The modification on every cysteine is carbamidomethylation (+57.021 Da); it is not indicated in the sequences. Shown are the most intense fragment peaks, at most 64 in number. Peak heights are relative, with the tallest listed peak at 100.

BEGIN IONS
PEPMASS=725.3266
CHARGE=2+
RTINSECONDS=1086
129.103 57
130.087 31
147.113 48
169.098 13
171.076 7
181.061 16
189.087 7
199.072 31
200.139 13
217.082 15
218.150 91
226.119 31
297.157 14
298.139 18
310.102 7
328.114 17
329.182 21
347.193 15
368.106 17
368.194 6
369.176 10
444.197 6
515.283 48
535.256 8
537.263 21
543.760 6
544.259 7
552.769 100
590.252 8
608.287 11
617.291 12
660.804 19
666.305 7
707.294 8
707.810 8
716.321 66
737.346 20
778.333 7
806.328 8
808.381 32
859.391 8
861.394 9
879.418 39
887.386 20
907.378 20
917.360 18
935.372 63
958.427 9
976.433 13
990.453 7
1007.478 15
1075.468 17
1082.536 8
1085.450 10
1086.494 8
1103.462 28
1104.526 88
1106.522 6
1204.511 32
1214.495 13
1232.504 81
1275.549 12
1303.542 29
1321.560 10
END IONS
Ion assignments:
129.103	y1-H2O
130.087	y1-NH3
147.113	y1
169.098	internal PA
189.087	a2
199.072	b2-H2O
200.139	y2-H2O
217.082	b2
218.150	y2
226.119	internal PQ
297.157	internal PQA
298.139	internal PAE
328.114	b3-H2O
329.182	y3-H2O
347.193	y3
368.194	internal PQAA
369.176	y7 2+
515.283	y5
543.760	y11-H2O 2+
544.259	y11-NH3 2+
552.769	y11 2+
590.252	internal PQAAAE[+21.9819]
608.287	y12-H2O 2+
617.291	y12 2+
660.804	y13 2+
666.305	y6
716.321	p-H2O 2+
737.346	y7
808.381	y8
879.418	y9
907.378	a9
917.360	b9-H2O
935.372	b9
990.453	y10-NH3
1007.478	y10
1075.468	a11
1085.450	b11-H2O
1103.462	b11
1104.526	y11
1204.511	a12
1214.495	b12-H2O
1232.504	b12
1275.549	a13
1303.542	b13
Sequence: ESEPQAAAEPAEAK and a sodium ion in place of a proton (+21.982 Da), position not fixed by the fragments
Confidence: highly likely
Precursor neutral mass: 1448.639 Da

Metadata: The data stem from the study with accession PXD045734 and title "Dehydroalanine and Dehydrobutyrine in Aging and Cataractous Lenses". The sample was sourced from Homo sapiens. The sample: material: lens fiber cells; extract: urea-insoluble fraction. Peptides were generated by digestion with trypsin. How were the spectra acquired? On Q Exactive, using HCD.